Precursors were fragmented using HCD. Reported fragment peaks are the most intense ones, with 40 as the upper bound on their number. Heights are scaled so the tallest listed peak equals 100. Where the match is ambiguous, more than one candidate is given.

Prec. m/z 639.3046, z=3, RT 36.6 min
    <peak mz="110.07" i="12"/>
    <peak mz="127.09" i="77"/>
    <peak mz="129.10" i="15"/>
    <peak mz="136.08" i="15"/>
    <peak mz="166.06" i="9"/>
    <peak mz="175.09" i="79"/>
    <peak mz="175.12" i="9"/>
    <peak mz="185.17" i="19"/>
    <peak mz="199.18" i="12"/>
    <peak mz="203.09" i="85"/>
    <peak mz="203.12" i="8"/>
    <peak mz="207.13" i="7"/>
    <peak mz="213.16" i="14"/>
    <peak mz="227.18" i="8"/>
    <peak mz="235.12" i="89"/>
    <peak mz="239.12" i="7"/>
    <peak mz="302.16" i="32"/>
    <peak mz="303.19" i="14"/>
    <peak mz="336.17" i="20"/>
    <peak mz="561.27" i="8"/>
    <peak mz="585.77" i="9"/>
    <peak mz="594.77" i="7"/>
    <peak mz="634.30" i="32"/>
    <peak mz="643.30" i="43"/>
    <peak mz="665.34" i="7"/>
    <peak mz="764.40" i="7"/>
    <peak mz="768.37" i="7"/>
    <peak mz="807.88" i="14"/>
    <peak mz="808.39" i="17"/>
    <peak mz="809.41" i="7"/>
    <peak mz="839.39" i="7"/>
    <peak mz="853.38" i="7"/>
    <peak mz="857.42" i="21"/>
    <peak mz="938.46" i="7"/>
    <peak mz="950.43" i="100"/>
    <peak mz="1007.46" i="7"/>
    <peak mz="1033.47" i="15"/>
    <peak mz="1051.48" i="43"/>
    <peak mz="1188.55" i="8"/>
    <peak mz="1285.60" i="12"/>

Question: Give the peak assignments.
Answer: 175.12 [y1]; 303.19 [y2]; 561.27 [y4]; 853.38 [y6]; 950.43 [y7]; 1051.48 [y8]; 1188.55 [y9]; 594.77 [y9++]; 1285.60 [y10]; 643.30 [y10++]; 807.88 [y13++]; 857.42 [y14++]; 203.09 [b2]; 302.16 [b3]; 1033.47 [y8-H2O]; 585.77 [y9-H2O++]; 634.30 [y10-H2O++]; 175.09 [a2]; 185.17 [int. VL-CO]; 207.13 [int. PH-CO]; 213.16 [int. VL]; 235.12 [int. PH]; 239.12 [int. HT]; 336.17 [int. PHT]; 110.07 [imm. H]; 136.08 [imm. Y]; 808.39 [y13++ 13C]

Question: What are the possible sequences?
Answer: {"AMVLTDPHTPYEEEQR": 0.99}

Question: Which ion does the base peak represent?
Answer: Peak at m/z 950.43, assigned y7: the last 7 residues (PYEEEQR), charge 1+.